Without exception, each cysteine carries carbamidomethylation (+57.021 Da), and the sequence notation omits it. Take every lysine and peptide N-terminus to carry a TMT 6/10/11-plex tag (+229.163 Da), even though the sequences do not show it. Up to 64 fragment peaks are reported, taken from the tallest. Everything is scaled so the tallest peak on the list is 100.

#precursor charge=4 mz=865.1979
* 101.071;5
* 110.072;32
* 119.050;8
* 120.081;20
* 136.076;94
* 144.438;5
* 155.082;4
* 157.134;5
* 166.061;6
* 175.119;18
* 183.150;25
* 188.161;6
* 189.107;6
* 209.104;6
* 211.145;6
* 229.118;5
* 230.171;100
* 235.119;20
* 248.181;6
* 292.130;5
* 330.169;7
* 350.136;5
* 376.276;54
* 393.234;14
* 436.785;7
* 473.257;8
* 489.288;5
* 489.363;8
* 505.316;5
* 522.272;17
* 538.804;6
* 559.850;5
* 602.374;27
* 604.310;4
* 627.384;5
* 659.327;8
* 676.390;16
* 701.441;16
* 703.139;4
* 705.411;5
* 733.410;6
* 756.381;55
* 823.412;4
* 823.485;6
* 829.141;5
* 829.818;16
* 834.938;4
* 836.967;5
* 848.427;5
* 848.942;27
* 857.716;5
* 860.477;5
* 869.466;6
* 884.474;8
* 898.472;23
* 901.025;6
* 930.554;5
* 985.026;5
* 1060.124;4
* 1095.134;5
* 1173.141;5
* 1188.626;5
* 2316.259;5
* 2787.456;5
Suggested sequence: TTGIVLDSGDGVTHNVPIYEGYALPHAIM[+31.9898]R - low
Annotation: 110.072 -> H immonium, 136.076 -> Y immonium, 175.119 -> y1, 183.150 -> PI-CO internal, 209.104 -> HA internal, 211.145 -> PI internal, 229.118 -> LD internal, 230.171 -> intact tag, 235.119 -> PH internal, 292.130 -> GYA internal, 330.169 -> y5 2+, 350.136 -> YEG internal, 489.288 -> b3, 522.272 -> y4, 602.374 -> b4, 659.327 -> y5, 701.441 -> b5, 756.381 -> y6, 823.412 -> y14-NH3 2+, 848.942 -> b15 2+, 869.466 -> y7, 898.472 -> b16 2+, 1188.626 -> b10

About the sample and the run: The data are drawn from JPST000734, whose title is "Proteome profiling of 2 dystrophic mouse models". Taxon: Mus musculus. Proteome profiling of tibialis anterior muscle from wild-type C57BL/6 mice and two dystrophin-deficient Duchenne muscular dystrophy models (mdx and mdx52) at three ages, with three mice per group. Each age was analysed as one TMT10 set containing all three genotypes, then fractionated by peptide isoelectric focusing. Recorded for this sample: strain: C57BL/6 background; material: tibialis anterior muscle; health: mixed: healthy and Duchenne muscular dystrophy models; time: 16 weeks of age; multiplexed genotypes: wild type, mdx, mdx52 (3 mice each); fraction: IEF fraction 71. Proteins were cut into peptides with trypsin. Fragment spectra were generated by HCD and measured on Q Exactive.